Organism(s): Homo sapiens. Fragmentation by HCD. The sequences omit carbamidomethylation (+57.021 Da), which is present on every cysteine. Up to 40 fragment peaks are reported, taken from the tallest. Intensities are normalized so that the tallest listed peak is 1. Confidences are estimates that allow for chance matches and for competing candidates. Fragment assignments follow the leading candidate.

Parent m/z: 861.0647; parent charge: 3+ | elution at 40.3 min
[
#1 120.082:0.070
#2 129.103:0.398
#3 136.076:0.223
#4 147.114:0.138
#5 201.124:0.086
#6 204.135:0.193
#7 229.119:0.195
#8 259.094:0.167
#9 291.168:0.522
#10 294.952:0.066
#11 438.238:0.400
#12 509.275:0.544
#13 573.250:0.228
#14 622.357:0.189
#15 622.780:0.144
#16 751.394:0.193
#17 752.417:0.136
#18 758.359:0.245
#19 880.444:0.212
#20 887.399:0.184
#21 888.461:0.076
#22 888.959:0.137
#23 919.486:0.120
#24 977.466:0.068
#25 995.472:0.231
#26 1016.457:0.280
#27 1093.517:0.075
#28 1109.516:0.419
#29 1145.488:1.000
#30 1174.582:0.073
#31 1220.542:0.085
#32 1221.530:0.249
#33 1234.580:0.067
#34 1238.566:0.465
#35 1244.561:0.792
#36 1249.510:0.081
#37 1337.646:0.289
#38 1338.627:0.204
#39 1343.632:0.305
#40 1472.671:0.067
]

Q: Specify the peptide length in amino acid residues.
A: It contains 22 residues.

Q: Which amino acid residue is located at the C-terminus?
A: K (lysine).

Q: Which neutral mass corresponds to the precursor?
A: That works out to 2580.172 Da: (m/z − 1.00728) × 3.

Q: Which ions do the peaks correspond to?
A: 120.082: immonium F; 129.103: y1-H2O; 147.114: y1; 201.124: int(EV-CO); 204.135: y2; 229.119: int(EV); 259.094: int(EE); 291.168: y3; 438.238: y4; 509.275: y5; 573.250: b9^2; 622.357: y6; 622.780: b10^2; 751.394: y7; 758.359: b6; 880.444: y8; 887.399: b7; 977.466: y9-H2O; 995.472: y9; 1016.457: b8; 1109.516: y10; 1145.488: b9; 1220.542: y11-H2O; 1221.530: y11-NH3; 1238.566: y11; 1244.561: b10; 1337.646: y12; 1343.632: b11; 1472.671: b12

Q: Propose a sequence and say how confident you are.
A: KLEEEEEEEVVENDEEIAFSGK (0.99)